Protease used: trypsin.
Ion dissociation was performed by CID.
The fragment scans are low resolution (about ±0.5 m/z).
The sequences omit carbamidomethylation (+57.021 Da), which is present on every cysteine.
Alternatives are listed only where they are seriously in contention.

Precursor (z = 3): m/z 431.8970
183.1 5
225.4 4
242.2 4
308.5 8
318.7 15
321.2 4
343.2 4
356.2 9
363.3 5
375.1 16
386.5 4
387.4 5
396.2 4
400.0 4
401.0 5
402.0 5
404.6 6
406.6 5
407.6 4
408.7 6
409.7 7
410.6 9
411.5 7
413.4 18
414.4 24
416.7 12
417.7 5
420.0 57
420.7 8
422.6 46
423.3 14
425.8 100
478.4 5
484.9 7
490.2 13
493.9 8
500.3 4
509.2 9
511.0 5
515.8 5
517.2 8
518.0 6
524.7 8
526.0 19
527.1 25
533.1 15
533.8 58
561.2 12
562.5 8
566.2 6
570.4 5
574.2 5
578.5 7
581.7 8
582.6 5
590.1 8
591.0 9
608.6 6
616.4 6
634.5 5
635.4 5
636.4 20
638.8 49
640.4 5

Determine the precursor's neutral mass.
1292.669 Da, from (m/z − 1.00728) × 3.

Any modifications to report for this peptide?
Yes: a heavy SILAC label on R10 and a heavy SILAC label on K11.

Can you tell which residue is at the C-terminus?
K, that is, lysine.

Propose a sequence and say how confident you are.
QVSETLGEER[Label:13C(6)15N(4)]K[Label:13C(6)15N(2)]
Chance of being right: 0.99

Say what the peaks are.
| m/z | ion |
|---|---|
| 425.8 | y7 2+ |
| 533.8 | y9 2+ |
| 422.6 | b8 2+ |
| 636.4 | y5 |
| 375.1 | y6 2+ |
| 318.7 | y5 2+ |
| 490.2 | y8 2+ |
| 416.7 | y7-H2O 2+ |
| 561.2 | b10-H2O 2+ or y4-H2O |

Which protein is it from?
Adenylosuccinate lyase (purB, Q99SX9), residues 76 to 86.

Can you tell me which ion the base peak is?
Peak at m/z 425.8, assigned y7 2+: the last 7 residues (TLGEERK), charge 2+.

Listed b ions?
b8.